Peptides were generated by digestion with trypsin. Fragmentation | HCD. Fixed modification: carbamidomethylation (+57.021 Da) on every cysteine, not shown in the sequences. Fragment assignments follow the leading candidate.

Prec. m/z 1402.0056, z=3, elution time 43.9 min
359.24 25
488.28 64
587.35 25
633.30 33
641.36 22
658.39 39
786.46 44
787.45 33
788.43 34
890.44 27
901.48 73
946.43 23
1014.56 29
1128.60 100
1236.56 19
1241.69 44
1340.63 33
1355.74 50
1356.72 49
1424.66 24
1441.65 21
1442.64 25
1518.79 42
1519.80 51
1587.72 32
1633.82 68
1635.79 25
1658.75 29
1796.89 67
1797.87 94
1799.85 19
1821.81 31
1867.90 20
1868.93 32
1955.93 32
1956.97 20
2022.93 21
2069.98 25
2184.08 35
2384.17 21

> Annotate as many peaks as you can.
359.24 is y3 +LAR, 488.28 is y4 +E, 587.35 is y5 +V, 658.39 is y6 +A, 786.46 is y7 +Q, 901.48 is y8 +D, 1014.56 is y9 +L, 1128.60 is y10 +N, 1241.69 is y11 +L, 1355.74 is y12 +N, 1518.79 is y13 +Y, 1633.82 is y14 +D, 1796.89 is y15 +Y, 1867.90 is y16 +A, 2069.98 is y18 +DS, 641.36 is b6, 788.43 is b7 +F, 1236.56 is b12, 1424.66 is b14 +ST, 1587.72 is b15 +Y, 1658.75 is b16 +A, 1821.81 is b17 +Y, 890.44 is y15-NH3++, 946.43 is b18-NH3++, 1519.80 is y13 13C

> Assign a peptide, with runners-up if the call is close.
KVEGNLFSCGSGSTYAYSILDSAYDYNLNLDQAVELAR, 99%

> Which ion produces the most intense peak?
You are looking at y10 at m/z 1128.60, which corresponds to the last 10 residues (NLDQAVELAR), charge 1+.

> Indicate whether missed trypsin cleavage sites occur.
1 missed, following K1.